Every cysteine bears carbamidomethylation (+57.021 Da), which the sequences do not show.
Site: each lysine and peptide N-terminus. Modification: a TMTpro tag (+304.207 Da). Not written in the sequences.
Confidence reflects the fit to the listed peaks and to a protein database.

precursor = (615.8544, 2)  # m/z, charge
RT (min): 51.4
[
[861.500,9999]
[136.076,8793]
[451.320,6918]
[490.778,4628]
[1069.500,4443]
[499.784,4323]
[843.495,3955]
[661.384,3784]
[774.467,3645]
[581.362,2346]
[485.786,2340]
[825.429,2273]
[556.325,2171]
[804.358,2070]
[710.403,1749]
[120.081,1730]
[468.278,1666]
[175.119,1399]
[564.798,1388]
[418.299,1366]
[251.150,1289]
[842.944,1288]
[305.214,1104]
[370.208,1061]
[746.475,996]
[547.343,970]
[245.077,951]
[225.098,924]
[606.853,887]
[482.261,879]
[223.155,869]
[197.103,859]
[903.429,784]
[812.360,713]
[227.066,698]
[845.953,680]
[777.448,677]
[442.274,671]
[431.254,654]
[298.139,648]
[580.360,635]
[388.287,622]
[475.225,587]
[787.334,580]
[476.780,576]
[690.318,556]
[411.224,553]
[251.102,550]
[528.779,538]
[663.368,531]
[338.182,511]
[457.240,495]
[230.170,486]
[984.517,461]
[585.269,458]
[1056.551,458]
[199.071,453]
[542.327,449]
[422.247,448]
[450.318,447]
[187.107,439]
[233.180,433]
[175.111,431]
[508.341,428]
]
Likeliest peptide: IENISHLT
Posterior probability: 0.99
Calculated monoisotopic mass: 1229.6940 Da
Precursor mass error: +0.2 ppm
Share of listed intensity explained: 40%
From protein: Protein phosphatase 1 regulatory subunit 7 (Ppp1r7, Q3UM45)
Residues: 290-297
Protein's organism: Mus musculus
Precursor neutral mass: 1229.694 Da
Peptide ends: one end was not made by the enzyme
Stretches of unproven order: none
Labelled peaks:
ion	m/z
y3	370.208
y4	457.240
b1	418.299
b2	547.343
b3	661.384
b4	774.467
b5	861.500
b6^2	499.784
b7^2	556.325
b5-H2O	843.495
b6-H2O^2	490.778
a4	746.475
prec-H2O^2	606.853
internal ISH	338.182
intact tag	305.214

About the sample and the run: The sample was prepared from Mus musculus. Experimental condition: extract: streptavidin-enriched biotinylated proteins; fraction: fraction 4. Protease for the digest: trypsin. The fragments were produced by HCD.